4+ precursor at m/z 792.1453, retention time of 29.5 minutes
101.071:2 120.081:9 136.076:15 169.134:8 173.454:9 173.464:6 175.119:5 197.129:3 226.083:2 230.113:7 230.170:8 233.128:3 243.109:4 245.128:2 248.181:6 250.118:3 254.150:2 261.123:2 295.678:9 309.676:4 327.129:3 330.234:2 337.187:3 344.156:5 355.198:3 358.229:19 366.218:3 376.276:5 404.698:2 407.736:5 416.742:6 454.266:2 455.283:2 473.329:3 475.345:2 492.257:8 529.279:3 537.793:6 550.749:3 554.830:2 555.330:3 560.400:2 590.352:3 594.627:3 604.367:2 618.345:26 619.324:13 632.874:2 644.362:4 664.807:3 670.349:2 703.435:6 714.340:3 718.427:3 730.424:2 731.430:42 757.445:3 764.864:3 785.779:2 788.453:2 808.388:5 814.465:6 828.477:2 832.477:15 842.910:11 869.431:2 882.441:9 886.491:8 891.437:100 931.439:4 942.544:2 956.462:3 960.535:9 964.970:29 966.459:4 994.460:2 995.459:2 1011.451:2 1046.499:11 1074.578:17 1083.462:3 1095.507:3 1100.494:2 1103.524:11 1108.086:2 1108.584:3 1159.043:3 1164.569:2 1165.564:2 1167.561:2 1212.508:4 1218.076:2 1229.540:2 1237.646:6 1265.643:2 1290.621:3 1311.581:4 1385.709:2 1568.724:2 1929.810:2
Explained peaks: 175.119: y(1) +R, 492.257: y(4) +PGY, 808.388: y(6) +C(+57.02)R, 404.698: y(6)^2+, 1100.494: y(8) +YE, 550.749: y(8)^2+, 1229.540: y(9) +E, 664.807: y(10)^2+ +V, 714.340: y(11)^2+ +V, 764.864: y(12)^2+ +T, 842.910: y(14)^2+ +VG, 891.437: y(15)^2+ +P, 594.627: y(15)^3+, 964.970: y(16)^2+ +F, 1046.499: y(17)^2+ +Y, 1103.524: y(18)^2+ +N, 1167.561: y(19)^2+ +Q, 1218.076: y(20)^2+ +T, 358.229: b(1) +(+229.16)-Q, 455.283: b(2) +P, 618.345: b(3) +Y, 731.430: b(4) +I, 832.477: b(5) +T, 960.535: b(6) +Q, 1074.578: b(7) +N, 1237.646: b(8) +Y, 1083.462: y(8)-17, 1212.508: y(9)-17, 1311.581: y(10)-17, 1568.724: y(13)-17, 956.462: y(16)-17^2+, 1159.043: y(19)-17^2+, 814.465: b(5)-18, 330.234: a(1), 590.352: a(3), 703.435: a(4), 169.134: int PV-28, 197.129: int PV, 230.113: int TQ, 233.128: int PY-28, 243.109: int QN, 245.128: int FP, 254.150: int PVG, 261.123: int PY, 344.156: int TQN, 355.198: int PVGT, 454.266: int PVGTV, 101.071: Q immonium, 120.081: F immonium, 136.076: Y immonium, 230.170: intact tag
Candidate: (+229.16)-QPYITQNYFPVGTVVEYEC(+57.02)RPGYR
Confidence: very high
Intensity explained: 72% | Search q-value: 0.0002 | Precursor neutral mass: 3164.552 Da | Stretches of unproven order: V11-G12, Y17-E18, C19-R20, P21-Y23

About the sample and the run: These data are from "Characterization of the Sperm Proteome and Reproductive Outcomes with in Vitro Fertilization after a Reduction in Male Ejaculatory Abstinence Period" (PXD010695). The sample material stems from Homo sapiens. Recorded for this sample: material: sperm from semen; clinical group: normal. Cleavage enzyme: trypsin. The instrument in this experiment was Orbitrap Fusion; ions were fragmented by HCD.